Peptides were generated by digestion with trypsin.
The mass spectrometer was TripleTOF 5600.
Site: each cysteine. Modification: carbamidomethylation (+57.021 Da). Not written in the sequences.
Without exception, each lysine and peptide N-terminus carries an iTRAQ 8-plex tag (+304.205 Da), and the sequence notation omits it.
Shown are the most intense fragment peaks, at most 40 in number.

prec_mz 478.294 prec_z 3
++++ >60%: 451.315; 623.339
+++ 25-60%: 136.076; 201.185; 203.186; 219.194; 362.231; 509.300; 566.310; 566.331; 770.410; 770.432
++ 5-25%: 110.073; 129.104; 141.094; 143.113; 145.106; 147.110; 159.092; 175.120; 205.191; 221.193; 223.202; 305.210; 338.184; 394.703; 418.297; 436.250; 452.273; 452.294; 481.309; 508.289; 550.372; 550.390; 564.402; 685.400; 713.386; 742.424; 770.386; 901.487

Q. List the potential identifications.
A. FGNFVLK
Confidence: high, 99%

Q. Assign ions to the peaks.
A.
  305.210 intact tag
  451.315 y(1)
  452.273 b(1)
  481.309 a(2)
  509.300 b(2)
  564.402 y(2)
  623.339 b(3)
  770.410 b(4)

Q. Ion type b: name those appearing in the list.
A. b1, b2, b3 and b4.